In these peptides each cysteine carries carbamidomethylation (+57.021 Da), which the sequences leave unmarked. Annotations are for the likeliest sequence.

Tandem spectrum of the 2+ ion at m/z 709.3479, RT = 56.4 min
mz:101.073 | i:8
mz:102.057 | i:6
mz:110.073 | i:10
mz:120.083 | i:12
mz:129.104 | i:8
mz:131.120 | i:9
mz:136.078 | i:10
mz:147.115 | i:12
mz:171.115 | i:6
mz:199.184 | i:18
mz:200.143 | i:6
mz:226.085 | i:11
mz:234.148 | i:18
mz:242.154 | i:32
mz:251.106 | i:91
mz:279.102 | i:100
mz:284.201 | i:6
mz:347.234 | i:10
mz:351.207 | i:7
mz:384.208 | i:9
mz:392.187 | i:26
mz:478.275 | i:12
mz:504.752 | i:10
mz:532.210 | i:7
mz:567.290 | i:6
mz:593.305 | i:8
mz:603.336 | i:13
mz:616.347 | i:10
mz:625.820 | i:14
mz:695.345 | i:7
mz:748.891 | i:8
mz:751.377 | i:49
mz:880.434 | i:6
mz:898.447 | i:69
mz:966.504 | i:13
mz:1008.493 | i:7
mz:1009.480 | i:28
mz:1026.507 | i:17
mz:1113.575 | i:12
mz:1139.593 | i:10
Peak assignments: 101.073 immonium Q | 120.083 immonium F | 129.104 y1-18 | 136.078 immonium Y | 147.115 y1 | 234.148 y2 | 242.154 int(LQ) | 251.106 a2 | 279.102 b2 | 347.234 y3 | 392.187 b3 | 478.275 y4 | 504.752 y9-18^2 | 593.305 y5 | 751.377 y7 | 880.434 y8-18 | 898.447 y8 | 1008.493 y9-18 | 1009.480 y9-17 | 1026.507 y9 | 1139.593 y10
Proposed sequence: DYLQFGTDMLSK
Est. probability: 99%
Could also be: none
Modifications: none
Chemical formula: C63H96N14O21S
Error: +15.3 ppm
Intensity explained: 75%
Taxon: Brochothrix thermosphacta
Precursor neutral mass: 1416.681 Da

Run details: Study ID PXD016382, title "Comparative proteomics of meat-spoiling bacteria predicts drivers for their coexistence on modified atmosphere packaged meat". Sample details: material: bacterial cells; medium: meat simulation medium; time: exponential growth phase. The protease used was trypsin. Spectra were acquired by HCD fragmentation; the instrument was Q Exactive HF-X.